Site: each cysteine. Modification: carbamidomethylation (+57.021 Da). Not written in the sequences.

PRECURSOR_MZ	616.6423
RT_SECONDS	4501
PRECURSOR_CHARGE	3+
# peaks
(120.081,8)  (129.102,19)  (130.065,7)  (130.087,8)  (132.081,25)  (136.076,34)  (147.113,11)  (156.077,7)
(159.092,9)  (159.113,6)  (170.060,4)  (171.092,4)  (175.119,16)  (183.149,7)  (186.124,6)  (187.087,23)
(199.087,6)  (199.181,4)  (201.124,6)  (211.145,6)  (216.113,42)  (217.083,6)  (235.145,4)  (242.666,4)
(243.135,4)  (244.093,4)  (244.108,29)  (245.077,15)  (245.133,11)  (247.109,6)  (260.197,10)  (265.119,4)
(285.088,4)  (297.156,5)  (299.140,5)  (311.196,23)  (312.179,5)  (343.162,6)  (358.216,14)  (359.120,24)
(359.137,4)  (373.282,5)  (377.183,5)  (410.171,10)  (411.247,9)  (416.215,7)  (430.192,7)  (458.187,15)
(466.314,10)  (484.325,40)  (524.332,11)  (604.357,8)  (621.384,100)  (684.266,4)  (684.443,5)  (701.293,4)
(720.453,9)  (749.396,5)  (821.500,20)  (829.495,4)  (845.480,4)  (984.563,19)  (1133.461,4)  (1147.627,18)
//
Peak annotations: y1 +H (156.077), y2 +R (312.179), y3 +V (411.247), y4 +L (524.332), y5 +P (621.384), y5++ (311.196), y6 +V (720.453), y7 +T (821.500), y8 +Y (984.563), y9 +Y (1147.627), b2 +GW (244.108), b3 +D (359.137), b6 +ENV (701.293), y5-NH3 (604.357), b6-NH3 (684.266), a2 (216.113), int PL-CO (183.149), int TV (201.124), int PL (211.145), int DE-CO (217.083), int EN (244.093), int DE (245.077), int YT-H2O (247.109), int YT (265.119), int ENV (343.162), int DEN (359.120), int NVY (377.183), int DENV (458.187), int PLVR (466.314), imm(Y) (136.076), imm(W) (159.092)
Sequences that fit:
* GWDENVYYTVPLVRH	firm
Matched intensity: 61%
From protein: Protein NipSnap homolog 1 (NIPSNAP1, Q9BPW8)
Species: Homo sapiens
Observed mass: 1846.905 Da
Order not shown by the fragments: G1-W2, E4-V6

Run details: Sample: Homo sapiens. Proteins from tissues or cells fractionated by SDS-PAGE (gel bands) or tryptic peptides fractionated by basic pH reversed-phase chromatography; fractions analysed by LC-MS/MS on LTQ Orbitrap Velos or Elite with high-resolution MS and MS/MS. Experimental condition: clinical group: histologically normal; time: fetal; material: liver; extract: basic reversed-phase peptide fractionation; method: basic reversed-phase fractionation, LTQ Orbitrap Elite; fraction: 19. Method used for fragmentation: HCD.